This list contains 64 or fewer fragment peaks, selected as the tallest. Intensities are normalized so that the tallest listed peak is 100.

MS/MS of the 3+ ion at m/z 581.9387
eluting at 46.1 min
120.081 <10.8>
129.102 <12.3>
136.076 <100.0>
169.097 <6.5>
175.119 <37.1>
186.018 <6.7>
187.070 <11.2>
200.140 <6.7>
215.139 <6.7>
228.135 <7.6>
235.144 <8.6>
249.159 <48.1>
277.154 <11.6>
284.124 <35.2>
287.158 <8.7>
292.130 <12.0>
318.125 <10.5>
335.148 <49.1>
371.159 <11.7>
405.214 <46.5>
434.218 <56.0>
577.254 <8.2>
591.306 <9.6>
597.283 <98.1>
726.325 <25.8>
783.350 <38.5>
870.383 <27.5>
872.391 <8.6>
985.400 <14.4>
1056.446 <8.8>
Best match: LYQVSPADSGEYVC(+57.02)R
Certainty: 0.99
Elemental formula: C75H114N20O26S
Calculated monoisotopic mass: 1742.7934 Da
Precursor error: +0.5 ppm
Intensity explained: 92%
Bond coverage: 12 of 14
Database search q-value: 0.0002
Neutral mass: 1742.794 Da
Fragment assignments:
136.076  imm Y
169.097  internal PA
175.119  y1+
187.070  internal AD
200.140  internal QV-CO
228.135  internal QV
249.159  a2+
277.154  b2+
284.124  internal PAD
292.130  internal YQ
318.125  y2-NH3+
335.148  y2+
371.159  internal SPAD
405.214  b3+
434.218  y3+
577.254  y10++
591.306  b5+
597.283  y4+
726.325  y5+
783.350  y6+
870.383  y7+
985.400  y8+
1056.446  y9+

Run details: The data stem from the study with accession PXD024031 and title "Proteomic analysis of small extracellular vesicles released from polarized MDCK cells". The biological source of the sample is Canis lupus familiaris. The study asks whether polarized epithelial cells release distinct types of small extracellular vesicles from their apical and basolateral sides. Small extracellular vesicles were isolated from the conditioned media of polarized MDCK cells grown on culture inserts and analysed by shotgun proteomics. Serum-free media cleared by stepwise centrifugation and 0.22 µm filtration; sEVs pelleted by ultracentrifugation (P100); TCA precipitation; DTT/iodoacetic acid; trypsin; SCX and C18 tip cleanup; EASY-nLC 1200 with Q Exactive Plus, data-dependent MS/MS. Recorded for this sample: strain: MDCK; material: small extracellular vesicles (100,000 g pellet) from conditioned medium; medium: culture medium without fetal bovine serum. Enzyme used for proteolysis: trypsin.